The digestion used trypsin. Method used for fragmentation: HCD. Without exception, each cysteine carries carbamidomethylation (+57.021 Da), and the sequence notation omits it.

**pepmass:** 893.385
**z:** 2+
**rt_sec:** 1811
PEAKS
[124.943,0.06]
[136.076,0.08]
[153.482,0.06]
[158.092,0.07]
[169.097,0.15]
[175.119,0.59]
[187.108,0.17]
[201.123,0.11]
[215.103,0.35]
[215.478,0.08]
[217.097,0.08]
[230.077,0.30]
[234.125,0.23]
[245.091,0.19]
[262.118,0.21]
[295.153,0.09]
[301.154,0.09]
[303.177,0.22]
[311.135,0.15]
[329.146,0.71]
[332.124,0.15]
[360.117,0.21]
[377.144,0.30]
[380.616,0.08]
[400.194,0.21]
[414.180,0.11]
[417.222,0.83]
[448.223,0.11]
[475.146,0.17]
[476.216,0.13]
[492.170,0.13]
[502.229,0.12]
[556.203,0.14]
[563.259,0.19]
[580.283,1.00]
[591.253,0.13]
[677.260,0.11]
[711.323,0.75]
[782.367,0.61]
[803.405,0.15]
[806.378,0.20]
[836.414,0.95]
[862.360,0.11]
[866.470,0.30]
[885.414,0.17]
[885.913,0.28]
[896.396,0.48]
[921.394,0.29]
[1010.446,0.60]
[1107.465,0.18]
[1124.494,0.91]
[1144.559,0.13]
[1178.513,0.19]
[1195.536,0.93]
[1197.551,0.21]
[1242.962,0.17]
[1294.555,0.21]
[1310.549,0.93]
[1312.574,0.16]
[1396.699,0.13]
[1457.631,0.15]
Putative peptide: VDNFDANNNAMYNQR (high, 99%)
Elemental formula: C73H108N24O27S; Intensity explained: 67%; Cleavages seen: 13 of 14; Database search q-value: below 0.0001; Measured neutral mass: 1784.755 Da; Order not shown by the fragments: V1-D2
Peak identities:
* 175.119 = y1 +R
* 303.177 = y2 +Q
* 417.222 = y3 +N
* 580.283 = y4 +Y
* 711.323 = y5 +M
* 782.367 = y6 +A
* 896.396 = y7 +N
* 1010.446 = y8 +N
* 1124.494 = y9 +N
* 1195.536 = y10 +A
* 1310.549 = y11 +D
* 1457.631 = y12 +F
* 215.103 = b2 +VD
* 329.146 = b3 +N
* 476.216 = b4 +F
* 158.092 = y1-17
* 400.194 = y3-17
* 563.259 = y4-17
* 1107.465 = y9-17
* 1178.513 = y10-17
* 311.135 = b3-18
* 187.108 = a2
* 301.154 = a3
* 230.077 = int DN
* 234.125 = int NF-28
* 262.118 = int NF
* 377.144 = int DNF
* 492.170 = int DNFD
* 136.076 = imm. Y